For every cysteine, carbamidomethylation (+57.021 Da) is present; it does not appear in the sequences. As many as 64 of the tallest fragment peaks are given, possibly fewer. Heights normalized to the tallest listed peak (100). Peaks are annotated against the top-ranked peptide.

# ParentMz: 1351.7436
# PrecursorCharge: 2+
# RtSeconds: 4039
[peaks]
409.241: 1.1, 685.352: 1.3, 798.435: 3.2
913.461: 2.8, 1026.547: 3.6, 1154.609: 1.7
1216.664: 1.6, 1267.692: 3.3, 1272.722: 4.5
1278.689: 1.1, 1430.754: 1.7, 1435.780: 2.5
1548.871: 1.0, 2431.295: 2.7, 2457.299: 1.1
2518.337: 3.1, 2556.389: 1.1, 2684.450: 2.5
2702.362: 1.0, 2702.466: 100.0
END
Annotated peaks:
409.24 y3
685.35 b7
798.44 b8
913.46 b9
1026.55 b10
1154.61 b11
1267.69 b12
1272.72 y11
1430.75 b13
1435.78 y12
1548.87 y13
2431.30 y21
2457.30 b22
2518.34 y22
2556.39 b23
2702.47 prec
Sequence: LASPSTQLDIQIYPNPVTEILYVK 99%
Mods: none | Elemental formula: C125H200N28O38 | Matched intensity: 96% | Backbone bonds with an ion: 12 of 23 | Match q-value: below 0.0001 | Neutral mass: 2701.473 Da | Residues whose order the peaks leave open: L1-A2, P4-Q7, P14-L21

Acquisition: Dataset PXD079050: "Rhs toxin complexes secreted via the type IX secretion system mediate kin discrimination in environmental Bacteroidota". organism=Chryseobacterium nematophagum. Recorded for this sample: material: culture supernatant (secreted proteins); genotype: wild type; time: overnight culture; extract: TCA precipitation. Proteins were cut into peptides with trypsin. Mass spectrometer used: timsTOF HT.